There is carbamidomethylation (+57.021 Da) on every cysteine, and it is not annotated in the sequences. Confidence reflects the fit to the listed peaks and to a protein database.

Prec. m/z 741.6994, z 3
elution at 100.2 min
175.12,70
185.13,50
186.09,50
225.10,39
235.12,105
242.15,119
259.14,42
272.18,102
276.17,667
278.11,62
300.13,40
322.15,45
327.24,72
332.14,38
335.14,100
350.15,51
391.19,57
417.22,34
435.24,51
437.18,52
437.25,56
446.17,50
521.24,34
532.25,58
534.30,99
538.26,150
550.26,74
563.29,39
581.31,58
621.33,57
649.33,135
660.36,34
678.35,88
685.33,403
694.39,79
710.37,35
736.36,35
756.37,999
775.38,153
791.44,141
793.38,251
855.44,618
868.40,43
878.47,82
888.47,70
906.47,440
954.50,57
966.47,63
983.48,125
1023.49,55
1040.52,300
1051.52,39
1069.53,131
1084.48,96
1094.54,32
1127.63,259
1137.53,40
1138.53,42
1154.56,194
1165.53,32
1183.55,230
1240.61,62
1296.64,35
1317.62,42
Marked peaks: 175.12 is y1; 186.09 is int GQ; 225.10 is int HS; 235.12 is int PH; 259.14 is y2-NH3; 276.17 is y2; 278.11 is int YN; 300.13 is int NGQ; 322.15 is a3; 332.14 is b3-H2O; 335.14 is int YNG; 350.15 is b3; 391.19 is y3; 435.24 is int PHSL; 437.18 is b4; 437.25 is int HSLV; 521.24 is y4-NH3; 532.25 is b5-H2O; 534.30 is int PHSLV; 538.26 is y4; 550.26 is b5; 621.33 is a6; 649.33 is b6; 685.33 is y5; 736.36 is b7; 756.37 is y6; 775.38 is b8-H2O; 793.38 is b8; 855.44 is y7; 878.47 is a9; 906.47 is b9; 966.47 is y8-NH3; 1023.49 is y9-NH3; 1040.52 is y9; 1051.52 is b10-H2O; 1069.53 is b10; 1137.53 is y10-NH3; 1154.56 is y10; 1240.61 is b12; 1317.62 is y11
Peptide: DPHSLVSGLYNGQVAFFDTR
Posterior probability: 99%
Modifications: none
Chemical formula: C100H147N27O31
Calculated monoisotopic mass: 2222.0756 Da
Mass error: +0.3 ppm
Intensity explained: 76%
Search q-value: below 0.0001
Observed mass: 2222.076 Da
Order not shown by the fragments: D1-H3

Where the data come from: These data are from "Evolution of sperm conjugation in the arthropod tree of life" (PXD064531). Conditions of this sample: organism: Cuerna striata; material: spermatostyles (pooled from several males); extract: SDS-PAGE gel slice, in-gel tryptic digest; fraction: gel slice 2. Protein cleavage by trypsin. MS used: Orbitrap Fusion Lumos.